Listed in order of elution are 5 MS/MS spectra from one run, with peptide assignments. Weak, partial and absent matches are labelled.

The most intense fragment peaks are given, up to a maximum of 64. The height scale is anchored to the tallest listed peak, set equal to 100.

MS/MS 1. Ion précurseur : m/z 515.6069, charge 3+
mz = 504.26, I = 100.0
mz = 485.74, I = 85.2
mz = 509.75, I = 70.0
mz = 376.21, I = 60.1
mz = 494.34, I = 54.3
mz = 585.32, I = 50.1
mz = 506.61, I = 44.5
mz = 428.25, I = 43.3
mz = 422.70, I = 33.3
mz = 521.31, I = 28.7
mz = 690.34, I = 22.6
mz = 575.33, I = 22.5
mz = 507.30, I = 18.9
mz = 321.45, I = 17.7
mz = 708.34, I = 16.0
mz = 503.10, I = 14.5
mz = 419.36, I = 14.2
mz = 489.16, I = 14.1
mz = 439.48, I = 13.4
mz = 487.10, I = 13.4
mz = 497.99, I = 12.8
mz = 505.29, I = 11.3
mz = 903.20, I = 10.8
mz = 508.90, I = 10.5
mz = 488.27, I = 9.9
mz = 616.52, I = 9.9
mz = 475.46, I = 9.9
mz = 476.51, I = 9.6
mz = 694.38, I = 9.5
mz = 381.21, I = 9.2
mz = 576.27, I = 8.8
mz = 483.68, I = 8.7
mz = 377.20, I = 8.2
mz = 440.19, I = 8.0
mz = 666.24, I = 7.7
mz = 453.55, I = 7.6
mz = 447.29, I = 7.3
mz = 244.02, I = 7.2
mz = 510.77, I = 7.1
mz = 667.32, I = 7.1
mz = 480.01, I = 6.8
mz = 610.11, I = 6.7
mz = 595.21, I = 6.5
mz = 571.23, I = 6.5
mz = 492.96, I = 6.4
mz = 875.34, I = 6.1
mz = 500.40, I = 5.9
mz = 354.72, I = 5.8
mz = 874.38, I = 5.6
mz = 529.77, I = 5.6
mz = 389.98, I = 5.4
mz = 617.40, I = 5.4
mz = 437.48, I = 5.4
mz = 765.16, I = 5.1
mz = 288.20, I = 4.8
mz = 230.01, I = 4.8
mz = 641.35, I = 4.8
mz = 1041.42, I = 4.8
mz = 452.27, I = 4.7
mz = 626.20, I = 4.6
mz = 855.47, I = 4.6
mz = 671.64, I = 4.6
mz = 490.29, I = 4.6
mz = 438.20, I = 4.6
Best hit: HRTEALM(ox)DAQK(tmt) (firm)
Calculated monoisotopic mass: 1543.7980 Da; Precursor mass error: +0.6 ppm; Bonds covered: 7 of 10; Residues the ladder does not order: H1-R2, T3-A5
Ion assignments:
mz = 504.26, I = 100.0, annotation = y2+
mz = 485.74, I = 85.2, annotation = b8++
mz = 509.75, I = 70.0, annotation = precursor-H2O+++
mz = 376.21, I = 60.1, annotation = y1+
mz = 494.34, I = 54.3, annotation = ?
mz = 585.32, I = 50.1, annotation = b10++
mz = 506.61, I = 44.5, annotation = ?
mz = 428.25, I = 43.3, annotation = b7++
mz = 422.70, I = 33.3, annotation = ?
mz = 521.31, I = 28.7, annotation = b9++
mz = 690.34, I = 22.6, annotation = y4+
mz = 575.33, I = 22.5, annotation = y3+
mz = 507.30, I = 18.9, annotation = ?
mz = 321.45, I = 17.7, annotation = ?
mz = 708.34, I = 16.0, annotation = b6+
mz = 503.10, I = 14.5, annotation = ?
mz = 419.36, I = 14.2, annotation = y5++ or b7-H2O++
mz = 489.16, I = 14.1, annotation = ?
mz = 439.48, I = 13.4, annotation = ?
mz = 487.10, I = 13.4, annotation = ?
mz = 497.99, I = 12.8, annotation = ?
mz = 505.29, I = 11.3, annotation = y2+ M+1
mz = 903.20, I = 10.8, annotation = ?
mz = 508.90, I = 10.5, annotation = ?
mz = 488.27, I = 9.9, annotation = ?
mz = 616.52, I = 9.9, annotation = ?
mz = 475.46, I = 9.9, annotation = ?
mz = 476.51, I = 9.6, annotation = ?
mz = 694.38, I = 9.5, annotation = ?
mz = 381.21, I = 9.2, annotation = ?
mz = 576.27, I = 8.8, annotation = y3+ M+1
mz = 483.68, I = 8.7, annotation = ?
mz = 377.20, I = 8.2, annotation = ?
mz = 440.19, I = 8.0, annotation = ?
mz = 666.24, I = 7.7, annotation = ?
mz = 453.55, I = 7.6, annotation = ?
mz = 447.29, I = 7.3, annotation = ?
mz = 244.02, I = 7.2, annotation = ?
mz = 510.77, I = 7.1, annotation = ?
mz = 667.32, I = 7.1, annotation = ?
mz = 480.01, I = 6.8, annotation = ?
mz = 610.11, I = 6.7, annotation = ?
mz = 595.21, I = 6.5, annotation = b5+
mz = 571.23, I = 6.5, annotation = ?
mz = 492.96, I = 6.4, annotation = ?
mz = 875.34, I = 6.1, annotation = ?
mz = 500.40, I = 5.9, annotation = ?
mz = 354.72, I = 5.8, annotation = b6++
mz = 874.38, I = 5.6, annotation = ?
mz = 529.77, I = 5.6, annotation = ?
mz = 389.98, I = 5.4, annotation = ?
mz = 617.40, I = 5.4, annotation = ?
mz = 437.48, I = 5.4, annotation = ?
mz = 765.16, I = 5.1, annotation = ?
mz = 288.20, I = 4.8, annotation = y3++
mz = 230.01, I = 4.8, annotation = ?
mz = 641.35, I = 4.8, annotation = ?
mz = 1041.42, I = 4.8, annotation = b9+
mz = 452.27, I = 4.7, annotation = ?
mz = 626.20, I = 4.6, annotation = y9++
mz = 855.47, I = 4.6, annotation = b7+
mz = 671.64, I = 4.6, annotation = ?
mz = 490.29, I = 4.6, annotation = ?
mz = 438.20, I = 4.6, annotation = ?

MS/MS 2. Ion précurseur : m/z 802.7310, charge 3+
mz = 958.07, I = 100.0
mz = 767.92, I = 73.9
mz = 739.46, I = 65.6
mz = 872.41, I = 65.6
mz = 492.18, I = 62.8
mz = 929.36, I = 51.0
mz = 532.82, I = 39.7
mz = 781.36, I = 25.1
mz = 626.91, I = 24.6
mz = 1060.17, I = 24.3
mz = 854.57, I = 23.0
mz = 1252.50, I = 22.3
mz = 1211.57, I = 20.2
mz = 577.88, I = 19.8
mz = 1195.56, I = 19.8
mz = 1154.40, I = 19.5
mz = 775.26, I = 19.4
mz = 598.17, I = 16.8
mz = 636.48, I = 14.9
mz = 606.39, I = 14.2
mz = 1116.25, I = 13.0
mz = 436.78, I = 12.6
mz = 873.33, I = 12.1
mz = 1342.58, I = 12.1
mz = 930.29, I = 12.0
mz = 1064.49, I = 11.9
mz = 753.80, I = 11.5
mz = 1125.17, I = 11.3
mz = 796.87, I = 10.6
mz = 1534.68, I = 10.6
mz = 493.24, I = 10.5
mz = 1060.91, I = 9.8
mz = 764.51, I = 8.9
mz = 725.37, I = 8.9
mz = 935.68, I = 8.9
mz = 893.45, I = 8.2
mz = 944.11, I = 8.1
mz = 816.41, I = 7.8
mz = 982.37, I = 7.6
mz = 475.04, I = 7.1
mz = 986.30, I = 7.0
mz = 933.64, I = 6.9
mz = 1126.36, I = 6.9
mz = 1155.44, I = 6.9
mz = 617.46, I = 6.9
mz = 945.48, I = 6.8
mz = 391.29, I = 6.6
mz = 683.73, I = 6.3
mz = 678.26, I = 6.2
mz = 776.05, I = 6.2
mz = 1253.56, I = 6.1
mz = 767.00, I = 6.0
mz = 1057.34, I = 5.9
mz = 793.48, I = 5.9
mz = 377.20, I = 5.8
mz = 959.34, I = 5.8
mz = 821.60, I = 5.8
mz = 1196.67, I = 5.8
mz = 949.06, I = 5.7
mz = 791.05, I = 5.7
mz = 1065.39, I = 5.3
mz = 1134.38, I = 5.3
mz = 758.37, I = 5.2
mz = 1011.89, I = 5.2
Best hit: (tmt)-RGPP(ox)GAPGEMGPQGPPGEP(ox)GFR (fair)
Ion assignments:
mz = 958.07, I = 100.0, annotation = b18++
mz = 767.92, I = 73.9, annotation = b14++
mz = 739.46, I = 65.6, annotation = b13++
mz = 872.41, I = 65.6, annotation = y8+
mz = 492.18, I = 62.8, annotation = y4+
mz = 929.36, I = 51.0, annotation = y9+
mz = 532.82, I = 39.7, annotation = b9++
mz = 781.36, I = 25.1, annotation = b6+
mz = 626.91, I = 24.6, annotation = b11++
mz = 1060.17, I = 24.3, annotation = ?
mz = 854.57, I = 23.0, annotation = ?
mz = 1252.50, I = 22.3, annotation = b11+
mz = 1211.57, I = 20.2, annotation = y12+
mz = 577.88, I = 19.8, annotation = y11++
mz = 1195.56, I = 19.8, annotation = b10+
mz = 1154.40, I = 19.5, annotation = y11+
mz = 775.26, I = 19.4, annotation = y7+
mz = 598.17, I = 16.8, annotation = b10++ or y12-NH3++
mz = 636.48, I = 14.9, annotation = ?
mz = 606.39, I = 14.2, annotation = y12++
mz = 1116.25, I = 13.0, annotation = ?
mz = 436.78, I = 12.6, annotation = y8++
mz = 873.33, I = 12.1, annotation = y8+ M+1
mz = 1342.58, I = 12.1, annotation = y13+
mz = 930.29, I = 12.0, annotation = y9+ M+1
mz = 1064.49, I = 11.9, annotation = b9+
mz = 753.80, I = 11.5, annotation = ?
mz = 1125.17, I = 11.3, annotation = ?
mz = 796.87, I = 10.6, annotation = precursor-H2O+++
mz = 1534.68, I = 10.6, annotation = b14+
mz = 493.24, I = 10.5, annotation = y4+ M+1
mz = 1060.91, I = 9.8, annotation = ?
mz = 764.51, I = 8.9, annotation = ?
mz = 725.37, I = 8.9, annotation = ?
mz = 935.68, I = 8.9, annotation = ?
mz = 893.45, I = 8.2, annotation = b17++
mz = 944.11, I = 8.1, annotation = ?
mz = 816.41, I = 7.8, annotation = b15++
mz = 982.37, I = 7.6, annotation = y20++
mz = 475.04, I = 7.1, annotation = ?
mz = 986.30, I = 7.0, annotation = ?
mz = 933.64, I = 6.9, annotation = ?
mz = 1126.36, I = 6.9, annotation = ?
mz = 1155.44, I = 6.9, annotation = y11+ M+1
mz = 617.46, I = 6.9, annotation = ?
mz = 945.48, I = 6.8, annotation = ?
mz = 391.29, I = 6.6, annotation = b6++
mz = 683.73, I = 6.3, annotation = ?
mz = 678.26, I = 6.2, annotation = y6+
mz = 776.05, I = 6.2, annotation = ?
mz = 1253.56, I = 6.1, annotation = b11+ M+1
mz = 767.00, I = 6.0, annotation = ?
mz = 1057.34, I = 5.9, annotation = y10+
mz = 793.48, I = 5.9, annotation = ?
mz = 377.20, I = 5.8, annotation = ?
mz = 959.34, I = 5.8, annotation = ?
mz = 821.60, I = 5.8, annotation = ?
mz = 1196.67, I = 5.8, annotation = b10+ M+1
mz = 949.06, I = 5.7, annotation = b18-H2O++
mz = 791.05, I = 5.7, annotation = ?
mz = 1065.39, I = 5.3, annotation = b9+ M+1
mz = 1134.38, I = 5.3, annotation = ?
mz = 758.37, I = 5.2, annotation = ?
mz = 1011.89, I = 5.2, annotation = ?

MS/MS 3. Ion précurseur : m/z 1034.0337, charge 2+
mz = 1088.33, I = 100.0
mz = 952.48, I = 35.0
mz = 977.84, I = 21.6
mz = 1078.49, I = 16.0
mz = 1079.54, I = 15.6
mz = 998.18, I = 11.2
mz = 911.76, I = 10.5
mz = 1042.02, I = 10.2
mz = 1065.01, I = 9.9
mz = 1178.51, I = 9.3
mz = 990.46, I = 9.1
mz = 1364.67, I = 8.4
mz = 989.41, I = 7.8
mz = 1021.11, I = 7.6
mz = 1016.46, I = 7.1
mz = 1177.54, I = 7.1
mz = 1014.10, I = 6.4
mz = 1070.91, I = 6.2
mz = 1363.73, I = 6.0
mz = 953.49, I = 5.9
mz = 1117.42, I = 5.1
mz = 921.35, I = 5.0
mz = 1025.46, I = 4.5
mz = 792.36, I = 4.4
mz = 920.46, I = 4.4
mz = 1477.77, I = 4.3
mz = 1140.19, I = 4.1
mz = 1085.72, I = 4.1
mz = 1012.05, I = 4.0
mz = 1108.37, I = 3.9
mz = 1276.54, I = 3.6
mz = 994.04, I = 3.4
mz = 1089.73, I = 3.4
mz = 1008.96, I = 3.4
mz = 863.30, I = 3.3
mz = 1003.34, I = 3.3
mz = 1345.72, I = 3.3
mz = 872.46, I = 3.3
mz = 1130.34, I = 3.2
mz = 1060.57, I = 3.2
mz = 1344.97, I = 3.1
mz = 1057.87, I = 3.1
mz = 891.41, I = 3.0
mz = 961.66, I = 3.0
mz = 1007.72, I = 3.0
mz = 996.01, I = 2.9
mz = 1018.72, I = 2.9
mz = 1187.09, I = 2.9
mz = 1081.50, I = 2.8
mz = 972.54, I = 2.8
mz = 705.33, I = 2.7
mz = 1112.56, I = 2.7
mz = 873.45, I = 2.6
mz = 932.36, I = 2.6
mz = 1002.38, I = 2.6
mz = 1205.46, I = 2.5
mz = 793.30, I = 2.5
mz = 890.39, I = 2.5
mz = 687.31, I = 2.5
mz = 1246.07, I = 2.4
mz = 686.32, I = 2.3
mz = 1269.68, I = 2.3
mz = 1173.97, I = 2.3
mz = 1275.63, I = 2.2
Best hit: TPSAAYLWVGTGASEAEK(tmt) (firm)
Calculated monoisotopic mass: 2066.0523 Da; Precursor mass error: +0.3 ppm; Bonds covered: 6 of 17; Residues the ladder does not order: T1-L7, G10-T11, G12-A13, E15-K18
Ion assignments:
mz = 1088.33, I = 100.0, annotation = ?
mz = 952.48, I = 35.0, annotation = ?
mz = 977.84, I = 21.6, annotation = ?
mz = 1078.49, I = 16.0, annotation = y9+
mz = 1079.54, I = 15.6, annotation = ?
mz = 998.18, I = 11.2, annotation = ?
mz = 911.76, I = 10.5, annotation = ?
mz = 1042.02, I = 10.2, annotation = ?
mz = 1065.01, I = 9.9, annotation = ?
mz = 1178.51, I = 9.3, annotation = ?
mz = 990.46, I = 9.1, annotation = ?
mz = 1364.67, I = 8.4, annotation = ?
mz = 989.41, I = 7.8, annotation = b9+
mz = 1021.11, I = 7.6, annotation = ?
mz = 1016.46, I = 7.1, annotation = ?
mz = 1177.54, I = 7.1, annotation = y10+
mz = 1014.10, I = 6.4, annotation = ?
mz = 1070.91, I = 6.2, annotation = ?
mz = 1363.73, I = 6.0, annotation = y11+
mz = 953.49, I = 5.9, annotation = ?
mz = 1117.42, I = 5.1, annotation = ?
mz = 921.35, I = 5.0, annotation = ?
mz = 1025.46, I = 4.5, annotation = ?
mz = 792.36, I = 4.4, annotation = y5+
mz = 920.46, I = 4.4, annotation = y7+
mz = 1477.77, I = 4.3, annotation = ?
mz = 1140.19, I = 4.1, annotation = ?
mz = 1085.72, I = 4.1, annotation = ?
mz = 1012.05, I = 4.0, annotation = ?
mz = 1108.37, I = 3.9, annotation = ?
mz = 1276.54, I = 3.6, annotation = ?
mz = 994.04, I = 3.4, annotation = ?
mz = 1089.73, I = 3.4, annotation = ?
mz = 1008.96, I = 3.4, annotation = ?
mz = 863.30, I = 3.3, annotation = ?
mz = 1003.34, I = 3.3, annotation = ?
mz = 1345.72, I = 3.3, annotation = ?
mz = 872.46, I = 3.3, annotation = b8-H2O+
mz = 1130.34, I = 3.2, annotation = ?
mz = 1060.57, I = 3.2, annotation = y9-H2O+
mz = 1344.97, I = 3.1, annotation = ?
mz = 1057.87, I = 3.1, annotation = ?
mz = 891.41, I = 3.0, annotation = ?
mz = 961.66, I = 3.0, annotation = ?
mz = 1007.72, I = 3.0, annotation = ?
mz = 996.01, I = 2.9, annotation = ?
mz = 1018.72, I = 2.9, annotation = ?
mz = 1187.09, I = 2.9, annotation = ?
mz = 1081.50, I = 2.8, annotation = ?
mz = 972.54, I = 2.8, annotation = ?
mz = 705.33, I = 2.7, annotation = y4+
mz = 1112.56, I = 2.7, annotation = ?
mz = 873.45, I = 2.6, annotation = ?
mz = 932.36, I = 2.6, annotation = ?
mz = 1002.38, I = 2.6, annotation = ?
mz = 1205.46, I = 2.5, annotation = ?
mz = 793.30, I = 2.5, annotation = y5+ M+1
mz = 890.39, I = 2.5, annotation = b8+
mz = 687.31, I = 2.5, annotation = ?
mz = 1246.07, I = 2.4, annotation = ?
mz = 686.32, I = 2.3, annotation = b7-H2O+
mz = 1269.68, I = 2.3, annotation = ?
mz = 1173.97, I = 2.3, annotation = ?
mz = 1275.63, I = 2.2, annotation = b13+

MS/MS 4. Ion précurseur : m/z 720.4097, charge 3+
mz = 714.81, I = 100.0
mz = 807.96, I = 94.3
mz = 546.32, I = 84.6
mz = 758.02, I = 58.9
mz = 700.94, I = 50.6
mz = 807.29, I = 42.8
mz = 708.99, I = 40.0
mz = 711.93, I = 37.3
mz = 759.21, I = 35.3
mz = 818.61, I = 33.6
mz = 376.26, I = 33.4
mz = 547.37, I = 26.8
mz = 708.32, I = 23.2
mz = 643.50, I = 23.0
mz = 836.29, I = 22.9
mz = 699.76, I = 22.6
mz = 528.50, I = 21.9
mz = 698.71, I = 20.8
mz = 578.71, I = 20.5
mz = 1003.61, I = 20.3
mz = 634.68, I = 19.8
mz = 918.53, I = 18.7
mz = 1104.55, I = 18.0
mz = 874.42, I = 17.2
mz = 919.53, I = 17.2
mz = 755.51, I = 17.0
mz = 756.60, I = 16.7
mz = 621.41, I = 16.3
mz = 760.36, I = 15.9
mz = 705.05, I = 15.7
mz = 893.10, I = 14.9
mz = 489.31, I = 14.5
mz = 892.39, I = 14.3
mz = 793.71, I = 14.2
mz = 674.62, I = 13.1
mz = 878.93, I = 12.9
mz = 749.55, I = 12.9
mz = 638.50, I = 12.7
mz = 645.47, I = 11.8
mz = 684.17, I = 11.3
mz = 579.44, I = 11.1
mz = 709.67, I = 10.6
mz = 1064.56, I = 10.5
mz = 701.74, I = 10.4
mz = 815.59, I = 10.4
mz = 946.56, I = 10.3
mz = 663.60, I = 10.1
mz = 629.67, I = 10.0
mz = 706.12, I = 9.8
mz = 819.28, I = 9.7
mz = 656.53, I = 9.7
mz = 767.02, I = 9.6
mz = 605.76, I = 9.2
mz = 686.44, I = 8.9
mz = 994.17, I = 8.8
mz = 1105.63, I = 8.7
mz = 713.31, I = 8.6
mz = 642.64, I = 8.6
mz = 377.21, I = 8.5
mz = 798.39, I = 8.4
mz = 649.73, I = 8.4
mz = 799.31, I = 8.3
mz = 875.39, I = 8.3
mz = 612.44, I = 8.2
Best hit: (tmt)-EGLLLYHTENN(deam)VGLK(tmt) (tentative); alternatively (tmt)-EGLLLYHTEN(deam)NVGLK(tmt) (tentative)
The fragments leave the site open.
Ion assignments (best match):
mz = 714.81, I = 100.0, annotation = ?
mz = 807.96, I = 94.3, annotation = ?
mz = 546.32, I = 84.6, annotation = y3+
mz = 758.02, I = 58.9, annotation = b11++
mz = 700.94, I = 50.6, annotation = ?
mz = 807.29, I = 42.8, annotation = b12++
mz = 708.99, I = 40.0, annotation = ?
mz = 711.93, I = 37.3, annotation = ?
mz = 759.21, I = 35.3, annotation = ?
mz = 818.61, I = 33.6, annotation = ?
mz = 376.26, I = 33.4, annotation = y1+
mz = 547.37, I = 26.8, annotation = y3+ M+1
mz = 708.32, I = 23.2, annotation = ?
mz = 643.50, I = 23.0, annotation = b9++
mz = 836.29, I = 22.9, annotation = ?
mz = 699.76, I = 22.6, annotation = ?
mz = 528.50, I = 21.9, annotation = b7++
mz = 698.71, I = 20.8, annotation = ?
mz = 578.71, I = 20.5, annotation = b8++
mz = 1003.61, I = 20.3, annotation = y7+
mz = 634.68, I = 19.8, annotation = ?
mz = 918.53, I = 18.7, annotation = b6+
mz = 1104.55, I = 18.0, annotation = y8+
mz = 874.42, I = 17.2, annotation = y6+
mz = 919.53, I = 17.2, annotation = ?
mz = 755.51, I = 17.0, annotation = b5+
mz = 756.60, I = 16.7, annotation = ?
mz = 621.41, I = 16.3, annotation = y9++
mz = 760.36, I = 15.9, annotation = ?
mz = 705.05, I = 15.7, annotation = ?
mz = 893.10, I = 14.9, annotation = ?
mz = 489.31, I = 14.5, annotation = y2+
mz = 892.39, I = 14.3, annotation = ?
mz = 793.71, I = 14.2, annotation = ?
mz = 674.62, I = 13.1, annotation = ?
mz = 878.93, I = 12.9, annotation = ?
mz = 749.55, I = 12.9, annotation = ?
mz = 638.50, I = 12.7, annotation = ?
mz = 645.47, I = 11.8, annotation = y4+
mz = 684.17, I = 11.3, annotation = ?
mz = 579.44, I = 11.1, annotation = ?
mz = 709.67, I = 10.6, annotation = ?
mz = 1064.56, I = 10.5, annotation = ?
mz = 701.74, I = 10.4, annotation = ?
mz = 815.59, I = 10.4, annotation = ?
mz = 946.56, I = 10.3, annotation = ?
mz = 663.60, I = 10.1, annotation = ?
mz = 629.67, I = 10.0, annotation = ?
mz = 706.12, I = 9.8, annotation = ?
mz = 819.28, I = 9.7, annotation = ?
mz = 656.53, I = 9.7, annotation = ?
mz = 767.02, I = 9.6, annotation = ?
mz = 605.76, I = 9.2, annotation = ?
mz = 686.44, I = 8.9, annotation = ?
mz = 994.17, I = 8.8, annotation = ?
mz = 1105.63, I = 8.7, annotation = y8+ M+1
mz = 713.31, I = 8.6, annotation = ?
mz = 642.64, I = 8.6, annotation = ?
mz = 377.21, I = 8.5, annotation = y1+ M+1
mz = 798.39, I = 8.4, annotation = ?
mz = 649.73, I = 8.4, annotation = ?
mz = 799.31, I = 8.3, annotation = ?
mz = 875.39, I = 8.3, annotation = y6+ M+1
mz = 612.44, I = 8.2, annotation = ?

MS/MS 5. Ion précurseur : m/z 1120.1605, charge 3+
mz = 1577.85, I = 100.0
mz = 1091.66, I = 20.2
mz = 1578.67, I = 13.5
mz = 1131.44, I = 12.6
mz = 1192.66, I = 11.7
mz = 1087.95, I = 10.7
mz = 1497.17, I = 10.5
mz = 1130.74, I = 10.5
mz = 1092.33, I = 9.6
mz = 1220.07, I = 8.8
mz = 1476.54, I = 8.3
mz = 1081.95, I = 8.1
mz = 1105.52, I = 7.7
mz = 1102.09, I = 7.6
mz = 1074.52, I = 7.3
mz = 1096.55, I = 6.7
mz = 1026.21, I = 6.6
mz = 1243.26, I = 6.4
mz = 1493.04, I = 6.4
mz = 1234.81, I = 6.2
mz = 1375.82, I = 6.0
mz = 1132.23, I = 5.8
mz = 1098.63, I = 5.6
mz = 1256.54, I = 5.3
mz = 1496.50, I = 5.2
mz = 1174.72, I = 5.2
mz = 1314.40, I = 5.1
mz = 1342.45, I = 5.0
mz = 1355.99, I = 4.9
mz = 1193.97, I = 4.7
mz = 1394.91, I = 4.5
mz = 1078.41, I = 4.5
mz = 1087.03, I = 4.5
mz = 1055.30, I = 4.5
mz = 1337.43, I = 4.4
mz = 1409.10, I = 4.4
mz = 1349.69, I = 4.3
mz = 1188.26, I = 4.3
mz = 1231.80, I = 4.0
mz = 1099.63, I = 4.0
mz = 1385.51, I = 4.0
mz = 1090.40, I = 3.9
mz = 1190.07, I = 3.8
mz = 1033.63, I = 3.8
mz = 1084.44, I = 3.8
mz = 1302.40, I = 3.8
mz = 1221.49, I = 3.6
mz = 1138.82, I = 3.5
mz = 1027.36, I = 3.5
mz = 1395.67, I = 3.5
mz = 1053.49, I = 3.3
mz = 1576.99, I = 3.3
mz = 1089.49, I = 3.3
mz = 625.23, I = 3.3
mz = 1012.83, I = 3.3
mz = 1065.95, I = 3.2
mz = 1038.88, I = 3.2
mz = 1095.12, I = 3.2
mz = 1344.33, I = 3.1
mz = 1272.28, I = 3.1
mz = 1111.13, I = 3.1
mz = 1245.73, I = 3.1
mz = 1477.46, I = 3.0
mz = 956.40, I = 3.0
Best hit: no reliable match

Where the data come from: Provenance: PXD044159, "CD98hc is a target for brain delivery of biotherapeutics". In terms of species, the sample is from Homo sapiens. Proteolytic enzyme: trypsin. Spectra from Orbitrap Fusion, fragmentation method CID. Fragment m/z values are accurate only to about 0.5.